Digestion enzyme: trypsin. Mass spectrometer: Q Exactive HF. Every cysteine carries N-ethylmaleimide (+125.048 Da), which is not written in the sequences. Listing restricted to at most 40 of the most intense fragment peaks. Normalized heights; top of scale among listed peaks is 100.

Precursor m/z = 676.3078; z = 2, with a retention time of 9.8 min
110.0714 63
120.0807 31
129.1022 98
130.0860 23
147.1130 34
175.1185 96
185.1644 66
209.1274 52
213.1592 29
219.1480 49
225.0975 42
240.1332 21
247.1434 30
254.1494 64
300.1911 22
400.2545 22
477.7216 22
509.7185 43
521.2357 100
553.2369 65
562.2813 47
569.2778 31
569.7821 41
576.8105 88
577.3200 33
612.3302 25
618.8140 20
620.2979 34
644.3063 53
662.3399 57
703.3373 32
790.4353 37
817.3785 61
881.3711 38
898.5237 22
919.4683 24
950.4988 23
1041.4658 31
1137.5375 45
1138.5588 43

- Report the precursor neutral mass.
  Take the m/z, subtract 1.00728, multiply what remains by 2, and you get 1350.601 Da.

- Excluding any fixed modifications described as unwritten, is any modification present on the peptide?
  Yes; oxidation on M6.

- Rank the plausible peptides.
  VFSHNM[Oxidation]VGSSDR
Conf.: 0.99

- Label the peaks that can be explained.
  [(110.0714, "imm H"), (120.0807, "imm F"), (175.1185, "y1+"), (219.1480, "a2+"), (247.1434, "b2+"), (477.7216, "y9-CH4SO++"), (509.7185, "y9++"), (521.2357, "y10-CH4SO++"), (553.2369, "y10++"), (620.2979, "y6+"), (644.3063, "precursor-CH4SO++"), (703.3373, "y7-CH4SO+"), (817.3785, "y8-CH4SO+"), (881.3711, "y8+"), (1041.4658, "y10-CH4SO+")]

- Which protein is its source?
  Myosin-binding protein C, cardiac-type (Mybpc3, P56741), residues 1139 to 1150.